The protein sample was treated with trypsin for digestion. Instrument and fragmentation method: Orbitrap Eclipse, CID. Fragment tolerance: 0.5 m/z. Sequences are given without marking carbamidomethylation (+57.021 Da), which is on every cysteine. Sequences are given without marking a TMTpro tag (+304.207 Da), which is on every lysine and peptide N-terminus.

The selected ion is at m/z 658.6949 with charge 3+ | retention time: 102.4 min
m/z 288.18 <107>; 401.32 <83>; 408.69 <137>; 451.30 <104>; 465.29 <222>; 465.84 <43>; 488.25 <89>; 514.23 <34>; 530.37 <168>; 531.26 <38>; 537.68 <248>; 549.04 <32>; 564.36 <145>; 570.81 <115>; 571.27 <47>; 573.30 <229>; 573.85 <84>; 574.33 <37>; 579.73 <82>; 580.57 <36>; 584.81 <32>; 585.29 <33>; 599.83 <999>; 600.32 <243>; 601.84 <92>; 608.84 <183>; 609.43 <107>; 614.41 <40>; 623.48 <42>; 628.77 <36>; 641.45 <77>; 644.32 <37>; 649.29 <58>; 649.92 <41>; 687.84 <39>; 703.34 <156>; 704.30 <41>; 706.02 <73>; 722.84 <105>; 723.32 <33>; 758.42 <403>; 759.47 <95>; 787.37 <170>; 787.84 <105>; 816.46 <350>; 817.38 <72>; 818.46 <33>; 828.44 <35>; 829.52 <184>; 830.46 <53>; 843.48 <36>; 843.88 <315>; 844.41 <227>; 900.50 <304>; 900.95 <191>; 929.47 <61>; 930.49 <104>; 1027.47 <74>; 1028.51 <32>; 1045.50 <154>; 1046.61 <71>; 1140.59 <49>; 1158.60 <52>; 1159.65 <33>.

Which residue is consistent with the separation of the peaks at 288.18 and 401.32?
For a gap of 113.14, the match is leucine or isoleucine (L/I), with residue mass 113.08.

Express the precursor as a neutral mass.
By the relation M = (m/z − 1.00728) × 3, M is 1973.063 Da.

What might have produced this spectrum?
EDPGLIDTAVEEILR, probability 0.99

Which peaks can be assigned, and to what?
288.18 = y2 | 401.32 = y3 | 530.37 = y4 | 758.42 = y6 | 829.52 = y7 | 930.49 = y8 | 465.84 = y8^2 | 1045.50 = y9 | 1158.60 = y10 | 579.73 = y10^2 | 703.34 = b4 | 816.46 = b5 | 408.69 = b5^2 | 929.47 = b6 | 573.30 = b8^2 | 608.84 = b9^2 | 722.84 = b11^2 | 787.37 = b12^2 | 843.88 = b13^2 | 900.50 = b14^2 | 1140.59 = y10-H2O | 570.81 = y10-H2O^2 | 564.36 = b8-H2O^2 | 599.83 = b9-H2O^2 | 649.29 = b10-H2O^2 | 704.30 = b4 iso1 | 759.47 = y6 iso1 | 817.38 = b5 iso1 | 830.46 = y7 iso1 | 1046.61 = y9 iso1 | 1159.65 = y10 iso1

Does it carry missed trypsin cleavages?
The peptide contains none.